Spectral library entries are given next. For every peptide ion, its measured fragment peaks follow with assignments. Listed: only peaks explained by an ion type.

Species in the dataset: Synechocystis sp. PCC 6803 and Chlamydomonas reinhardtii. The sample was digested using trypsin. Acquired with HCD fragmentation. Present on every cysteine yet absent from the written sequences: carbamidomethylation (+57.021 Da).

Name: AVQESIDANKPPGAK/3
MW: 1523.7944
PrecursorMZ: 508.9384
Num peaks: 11
129.102 19 y1-H2O
143.118 100 a2
171.113 20 b2
356.209 16 y7++
372.224 21 y4
449.243 14 y9++
469.276 64 y5
549.303 12 y11++
668.841 28 y13-H2O++
782.446 24 y8
897.478 38 y9
Certainty: 0.99

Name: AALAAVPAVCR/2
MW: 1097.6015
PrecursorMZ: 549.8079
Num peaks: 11
143.082 7 b2
256.165 28 b3
299.207 10 a4
301.655 7 y5++
318.123 9 y2-NH3
327.203 17 b4
398.240 12 b5
602.306 100 y5
701.374 24 y6
772.408 46 y7
843.446 39 y8
Certainty: 0.99

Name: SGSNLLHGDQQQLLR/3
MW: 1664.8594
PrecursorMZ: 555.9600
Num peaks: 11
145.061 79 b2
175.119 46 y1
259.102 24 internal GSN
310.114 28 internal HGD
401.285 38 y3
529.346 46 y4
547.787 83 y9++
761.404 27 y13++
789.920 42 y14++
957.514 100 y8
1094.564 54 y9
Certainty: 0.99

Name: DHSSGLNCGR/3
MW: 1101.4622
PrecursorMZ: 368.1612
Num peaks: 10
158.093 21 y1-NH3
232.140 30 y2
253.093 67 b2
392.171 54 y3
409.145 17 b4-H2O
427.154 17 b4
466.169 71 b5-H2O
484.178 85 b5
489.186 100 y4-NH3
506.213 83 y4
Certainty: 0.99

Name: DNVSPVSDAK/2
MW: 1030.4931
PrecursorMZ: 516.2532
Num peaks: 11
129.102 12 y1-H2O
212.065 11 b2-H2O
213.050 10 b2-NH3
218.149 19 y2
230.077 100 b2
329.146 9 b3
399.184 10 internal PVSD
420.207 30 y4
616.327 61 y6
703.360 79 y7
802.427 14 y8
Certainty: 0.99

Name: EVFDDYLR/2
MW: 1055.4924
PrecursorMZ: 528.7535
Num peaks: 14
120.081 100 F immonium
175.119 12 y1
201.123 74 a2
211.107 8 b2-H2O
229.118 14 b2
235.108 7 internal FD-CO
263.102 15 internal FD
288.203 7 y2
378.129 6 internal FDD
451.266 26 y3
566.292 42 y4
681.317 77 y5
810.382 6 y6-H2O
828.388 70 y6
Certainty: 0.99